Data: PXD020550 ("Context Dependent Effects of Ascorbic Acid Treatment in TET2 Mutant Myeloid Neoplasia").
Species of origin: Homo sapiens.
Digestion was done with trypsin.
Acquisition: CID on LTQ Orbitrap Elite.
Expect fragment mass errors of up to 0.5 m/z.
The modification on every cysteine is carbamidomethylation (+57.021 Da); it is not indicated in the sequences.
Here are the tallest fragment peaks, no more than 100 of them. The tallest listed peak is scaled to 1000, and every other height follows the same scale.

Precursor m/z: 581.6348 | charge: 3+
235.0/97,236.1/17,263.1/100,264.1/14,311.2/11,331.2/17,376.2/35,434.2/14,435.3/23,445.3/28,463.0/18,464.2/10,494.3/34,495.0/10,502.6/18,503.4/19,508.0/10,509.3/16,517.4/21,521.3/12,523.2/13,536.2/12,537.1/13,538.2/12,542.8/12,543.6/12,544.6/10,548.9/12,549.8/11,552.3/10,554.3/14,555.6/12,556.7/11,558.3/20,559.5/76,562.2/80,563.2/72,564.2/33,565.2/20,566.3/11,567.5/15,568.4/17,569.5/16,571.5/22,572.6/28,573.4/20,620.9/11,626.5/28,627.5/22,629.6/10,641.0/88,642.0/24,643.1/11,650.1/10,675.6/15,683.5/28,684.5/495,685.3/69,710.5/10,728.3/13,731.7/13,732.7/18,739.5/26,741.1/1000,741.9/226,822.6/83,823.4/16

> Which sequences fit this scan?
VYISYLDSVHFFRP (confident)

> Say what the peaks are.
559.5 y9^2
641.0 y10^2
684.5 y11^2
741.1 y12^2
822.6 y13^2
263.1 b2
376.2 b3
626.5 b5
739.5 b6
235.0 a2
435.3 a4

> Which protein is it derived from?
Histone acetyltransferase p300 (EP300, Q09472), residues 1393 to 1406.